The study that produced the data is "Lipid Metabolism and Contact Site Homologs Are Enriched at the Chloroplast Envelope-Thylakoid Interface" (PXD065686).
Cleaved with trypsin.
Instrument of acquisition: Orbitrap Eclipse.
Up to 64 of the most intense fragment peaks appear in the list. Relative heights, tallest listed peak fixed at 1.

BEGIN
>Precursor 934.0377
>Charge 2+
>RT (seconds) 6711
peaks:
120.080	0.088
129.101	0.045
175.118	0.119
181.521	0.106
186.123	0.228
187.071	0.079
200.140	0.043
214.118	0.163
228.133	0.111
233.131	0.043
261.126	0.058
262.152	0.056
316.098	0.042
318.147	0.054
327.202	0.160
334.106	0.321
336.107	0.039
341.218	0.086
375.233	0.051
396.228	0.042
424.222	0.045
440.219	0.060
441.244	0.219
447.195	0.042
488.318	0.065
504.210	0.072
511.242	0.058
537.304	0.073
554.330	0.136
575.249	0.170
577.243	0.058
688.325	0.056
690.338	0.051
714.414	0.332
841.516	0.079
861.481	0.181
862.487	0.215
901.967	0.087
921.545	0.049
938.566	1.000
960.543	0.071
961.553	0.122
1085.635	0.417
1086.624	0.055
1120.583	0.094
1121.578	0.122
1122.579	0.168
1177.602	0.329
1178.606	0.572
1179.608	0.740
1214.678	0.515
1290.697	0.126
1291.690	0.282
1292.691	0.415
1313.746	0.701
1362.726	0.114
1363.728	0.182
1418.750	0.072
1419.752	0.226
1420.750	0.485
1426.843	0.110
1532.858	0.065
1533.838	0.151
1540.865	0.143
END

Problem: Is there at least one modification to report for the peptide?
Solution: None.

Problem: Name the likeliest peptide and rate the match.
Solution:
* NVLNIVEFPPTEIILR	0.99

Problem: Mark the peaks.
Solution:
175.12	y1
841.52	y7
938.57	y8
1085.64	y9
1214.68	y10
1313.75	y11
1426.84	y12
1540.87	y13
214.12	b2
327.20	b3
441.24	b4
554.33	b5
921.55	y8-NH3
424.22	b4-NH3
537.30	b5-NH3
186.12	a2
341.22	internal LNI
120.08	immonium F